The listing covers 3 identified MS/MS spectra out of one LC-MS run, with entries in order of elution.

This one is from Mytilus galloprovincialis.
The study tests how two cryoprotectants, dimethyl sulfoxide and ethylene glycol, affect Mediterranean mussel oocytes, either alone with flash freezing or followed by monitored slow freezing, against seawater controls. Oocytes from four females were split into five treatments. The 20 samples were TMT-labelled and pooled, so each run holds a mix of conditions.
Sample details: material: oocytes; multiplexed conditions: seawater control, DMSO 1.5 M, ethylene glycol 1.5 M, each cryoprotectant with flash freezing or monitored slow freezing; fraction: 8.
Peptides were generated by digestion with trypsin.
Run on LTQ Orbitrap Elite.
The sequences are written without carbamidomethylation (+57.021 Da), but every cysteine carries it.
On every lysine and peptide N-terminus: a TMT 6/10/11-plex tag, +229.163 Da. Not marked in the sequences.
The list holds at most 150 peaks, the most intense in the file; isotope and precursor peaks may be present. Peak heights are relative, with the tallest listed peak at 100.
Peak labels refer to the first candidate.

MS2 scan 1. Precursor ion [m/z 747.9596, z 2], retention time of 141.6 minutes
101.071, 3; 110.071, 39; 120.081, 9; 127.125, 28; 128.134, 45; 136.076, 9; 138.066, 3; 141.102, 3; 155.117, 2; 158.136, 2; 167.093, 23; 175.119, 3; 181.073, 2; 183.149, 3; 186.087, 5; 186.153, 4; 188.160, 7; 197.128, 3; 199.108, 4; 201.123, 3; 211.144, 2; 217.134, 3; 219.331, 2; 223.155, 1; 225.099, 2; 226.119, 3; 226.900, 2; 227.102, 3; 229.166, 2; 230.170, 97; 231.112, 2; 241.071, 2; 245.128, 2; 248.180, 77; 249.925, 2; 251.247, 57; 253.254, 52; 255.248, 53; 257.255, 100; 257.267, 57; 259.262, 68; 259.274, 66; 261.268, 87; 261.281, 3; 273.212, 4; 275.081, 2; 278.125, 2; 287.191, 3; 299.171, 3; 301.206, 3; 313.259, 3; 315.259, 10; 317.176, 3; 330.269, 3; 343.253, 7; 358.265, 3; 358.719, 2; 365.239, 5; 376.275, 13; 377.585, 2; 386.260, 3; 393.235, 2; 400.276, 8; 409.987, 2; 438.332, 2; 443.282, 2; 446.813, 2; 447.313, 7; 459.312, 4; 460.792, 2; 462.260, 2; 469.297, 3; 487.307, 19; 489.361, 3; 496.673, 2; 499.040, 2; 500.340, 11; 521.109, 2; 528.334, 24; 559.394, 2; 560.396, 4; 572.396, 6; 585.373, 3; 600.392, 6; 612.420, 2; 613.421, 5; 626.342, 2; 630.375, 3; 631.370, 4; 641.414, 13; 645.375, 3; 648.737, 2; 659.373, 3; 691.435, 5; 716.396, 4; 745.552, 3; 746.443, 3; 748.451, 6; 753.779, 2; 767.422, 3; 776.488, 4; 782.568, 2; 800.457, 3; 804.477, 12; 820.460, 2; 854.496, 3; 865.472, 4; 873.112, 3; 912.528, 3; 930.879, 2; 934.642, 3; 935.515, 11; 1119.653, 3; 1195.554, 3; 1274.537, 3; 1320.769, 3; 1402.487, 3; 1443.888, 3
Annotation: imm Q at 101.07 | reporter ion at 127.13 | reporter ion at 128.13 | imm Y at 136.08 | cleaved tag at 230.17 | a_1 at 315.26 | b_1 at 343.25 | y_1-H2O at 358.27 | y_1 at 376.28 | b_2 at 400.28 | y_2 at 447.31 | a_3 at 500.34 | b_3 at 528.33 | y_3 at 560.40 | a_4 at 613.42 | b_4 at 641.41 | y_4 at 691.44 | a_5 at 776.49 | b_5 at 804.48 | y_5 at 854.50 | b_6 at 935.52 | b_8 at 1119.65
Possible identities:
  IGQLYMIAK - probable, 90%

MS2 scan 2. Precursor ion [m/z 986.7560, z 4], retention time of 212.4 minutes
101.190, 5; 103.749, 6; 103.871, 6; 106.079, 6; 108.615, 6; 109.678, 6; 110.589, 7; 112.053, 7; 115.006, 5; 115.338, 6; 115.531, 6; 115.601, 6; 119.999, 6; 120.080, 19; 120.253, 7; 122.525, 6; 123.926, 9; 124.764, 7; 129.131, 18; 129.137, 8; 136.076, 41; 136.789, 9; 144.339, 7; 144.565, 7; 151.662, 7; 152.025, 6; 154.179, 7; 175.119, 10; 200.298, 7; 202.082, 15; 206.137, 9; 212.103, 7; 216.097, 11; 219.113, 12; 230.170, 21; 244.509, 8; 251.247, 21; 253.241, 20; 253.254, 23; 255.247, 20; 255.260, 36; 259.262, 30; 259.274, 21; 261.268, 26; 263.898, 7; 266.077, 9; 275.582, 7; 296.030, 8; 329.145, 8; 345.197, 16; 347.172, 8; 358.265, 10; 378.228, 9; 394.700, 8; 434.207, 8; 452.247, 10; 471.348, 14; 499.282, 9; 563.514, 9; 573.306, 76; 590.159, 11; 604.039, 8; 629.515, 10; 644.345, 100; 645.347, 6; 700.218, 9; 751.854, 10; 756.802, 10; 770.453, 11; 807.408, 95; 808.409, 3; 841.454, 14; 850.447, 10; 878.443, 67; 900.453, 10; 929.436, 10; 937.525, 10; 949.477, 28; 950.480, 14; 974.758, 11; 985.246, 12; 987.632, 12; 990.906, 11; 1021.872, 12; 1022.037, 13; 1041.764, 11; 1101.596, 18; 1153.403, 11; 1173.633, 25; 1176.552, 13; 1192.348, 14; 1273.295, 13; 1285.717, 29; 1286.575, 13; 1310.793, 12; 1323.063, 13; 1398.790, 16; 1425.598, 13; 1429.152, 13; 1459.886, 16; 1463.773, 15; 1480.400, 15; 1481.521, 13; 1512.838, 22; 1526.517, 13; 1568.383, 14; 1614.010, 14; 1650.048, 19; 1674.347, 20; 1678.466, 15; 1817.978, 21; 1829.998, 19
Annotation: imm F at 120.08 | reporter ion at 129.13 | reporter ion at 129.14 | imm Y at 136.08 | y_1 at 175.12 | cleaved tag at 230.17 | b_1 at 345.20 | internal QFA at 347.17 | b_3 at 573.31 | b_4 at 644.35 | b_4+i at 645.35 | b_5 at 807.41 | b_5+i at 808.41 | y_20^3 at 841.45 | a_6 at 850.45 | b_6 at 878.44 | b_7 at 949.48 | b_7+i at 950.48 | y_6 at 1101.60 | y_8 at 1285.72 | y_9 at 1398.79 | y_10 at 1512.84 | y_13 at 1830.00
Possible identities:
  DIDAYAASNSGQTSSQFAAGLFNLLAGKYYWR - probable, 90%

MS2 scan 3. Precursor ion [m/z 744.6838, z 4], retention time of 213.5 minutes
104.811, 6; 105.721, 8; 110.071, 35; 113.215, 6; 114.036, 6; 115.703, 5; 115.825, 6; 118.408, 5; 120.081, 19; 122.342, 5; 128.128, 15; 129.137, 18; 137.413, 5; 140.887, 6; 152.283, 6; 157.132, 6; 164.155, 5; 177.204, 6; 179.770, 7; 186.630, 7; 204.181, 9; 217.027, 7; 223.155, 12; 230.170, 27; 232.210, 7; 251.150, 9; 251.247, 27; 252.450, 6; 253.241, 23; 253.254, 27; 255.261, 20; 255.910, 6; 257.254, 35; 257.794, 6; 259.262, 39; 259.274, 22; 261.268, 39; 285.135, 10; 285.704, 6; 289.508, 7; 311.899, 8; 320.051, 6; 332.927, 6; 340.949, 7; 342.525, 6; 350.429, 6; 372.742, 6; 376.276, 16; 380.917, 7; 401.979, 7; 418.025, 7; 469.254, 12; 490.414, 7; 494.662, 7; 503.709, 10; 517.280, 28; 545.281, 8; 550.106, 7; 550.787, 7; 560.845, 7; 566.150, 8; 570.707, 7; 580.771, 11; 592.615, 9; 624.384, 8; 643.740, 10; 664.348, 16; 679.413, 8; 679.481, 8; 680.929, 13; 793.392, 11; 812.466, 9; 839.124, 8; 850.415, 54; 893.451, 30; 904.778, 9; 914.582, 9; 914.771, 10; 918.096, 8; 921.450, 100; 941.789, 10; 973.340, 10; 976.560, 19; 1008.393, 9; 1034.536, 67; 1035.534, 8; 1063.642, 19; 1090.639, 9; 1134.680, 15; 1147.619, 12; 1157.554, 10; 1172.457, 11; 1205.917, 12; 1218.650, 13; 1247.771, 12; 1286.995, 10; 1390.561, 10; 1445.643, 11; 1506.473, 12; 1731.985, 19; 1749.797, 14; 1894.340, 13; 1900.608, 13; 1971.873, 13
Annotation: imm H at 110.07 | imm F at 120.08 | reporter ion at 128.13 | reporter ion at 129.14 | cleaved tag at 230.17 | y_1 at 376.28 | internal ALFH at 469.25 | b_3 at 517.28 | y_7^2 at 624.38 | b_4 at 664.35 | y_8^2 at 680.93 | b_5 at 793.39 | b_6 at 850.42 | a_7 at 893.45 | b_7 at 921.45 | b_8 at 1034.54 | b_8+i at 1035.53 | y_5 at 1063.64 | y_6 at 1134.68 | b_9 at 1147.62 | b_10 at 1218.65 | y_7 at 1247.77
Possible identities:
  GTEFEGAIIALFHLIATKNDK - secure, 99%